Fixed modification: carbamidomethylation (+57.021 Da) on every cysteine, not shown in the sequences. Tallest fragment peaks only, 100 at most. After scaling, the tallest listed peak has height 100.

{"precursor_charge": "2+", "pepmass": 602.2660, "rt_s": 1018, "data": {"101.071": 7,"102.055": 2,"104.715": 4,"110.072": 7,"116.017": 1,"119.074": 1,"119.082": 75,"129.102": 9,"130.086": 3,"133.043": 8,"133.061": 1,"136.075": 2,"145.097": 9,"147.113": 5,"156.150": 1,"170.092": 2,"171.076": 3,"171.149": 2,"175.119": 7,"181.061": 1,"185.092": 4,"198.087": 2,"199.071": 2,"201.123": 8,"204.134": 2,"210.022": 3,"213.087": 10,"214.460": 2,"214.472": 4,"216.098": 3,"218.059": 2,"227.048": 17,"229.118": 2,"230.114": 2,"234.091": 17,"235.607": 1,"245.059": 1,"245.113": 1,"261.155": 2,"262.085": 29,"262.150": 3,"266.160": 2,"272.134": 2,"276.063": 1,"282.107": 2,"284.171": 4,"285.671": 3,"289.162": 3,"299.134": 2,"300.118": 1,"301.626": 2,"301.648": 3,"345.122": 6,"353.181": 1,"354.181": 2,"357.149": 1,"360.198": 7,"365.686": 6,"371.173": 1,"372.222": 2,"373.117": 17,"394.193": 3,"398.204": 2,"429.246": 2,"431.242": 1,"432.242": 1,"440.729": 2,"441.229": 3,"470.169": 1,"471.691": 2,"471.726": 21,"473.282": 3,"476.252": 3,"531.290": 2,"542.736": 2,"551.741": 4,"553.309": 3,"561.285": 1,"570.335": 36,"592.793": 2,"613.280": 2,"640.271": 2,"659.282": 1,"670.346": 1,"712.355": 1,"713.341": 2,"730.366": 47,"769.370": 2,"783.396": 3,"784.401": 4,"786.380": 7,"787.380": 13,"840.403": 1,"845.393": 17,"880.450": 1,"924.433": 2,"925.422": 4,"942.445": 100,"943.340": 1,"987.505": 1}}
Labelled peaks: 133.043: C(cam) immonium | 175.119: y_1 | 185.092: int PD-CO | 213.087: int PD | 234.091: a_2 | 262.085: b_2 | 272.134: y_2-NH3 | 276.063: int DC | 285.671: y_5 2+ | 289.162: y_2 | 360.198: y_3 | 365.686: y_6 2+ | 371.173: int CPI | 373.117: int CPD | 470.169: int PDCP | 471.726: y_8 2+ | 473.282: y_4 | 542.736: y_9-H2O 2+ | 551.741: y_9 2+ | 553.309: y_5-NH3 | 570.335: y_5 | 713.341: y_6-NH3 | 730.366: y_6 | 845.393: y_7 | 924.433: y_8-H2O | 925.422: y_8-NH3 | 942.445: y_8
Sequence: TCPDCPIANR
Assignment confidence: 0.99
Competing matches: none
PTMs: only the fixed ones; Molecular formula: C47H78N16O17S2; Calculated monoisotopic mass: 1202.5172 Da; Precursor mass error: +0.2 ppm; Termini: one end was not made by the enzyme; Residues whose order the peaks leave open: none

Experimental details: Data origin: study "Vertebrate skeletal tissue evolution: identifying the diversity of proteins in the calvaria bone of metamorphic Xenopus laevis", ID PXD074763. Sample source (organism): Xenopus laevis. Conditions of this sample: material: calvaria bone (frontoparietal); time: stage NF60 (metamorphic tadpole). The sample was digested using trypsin. Data were collected with HCD fragmentation on Q Exactive HF-X.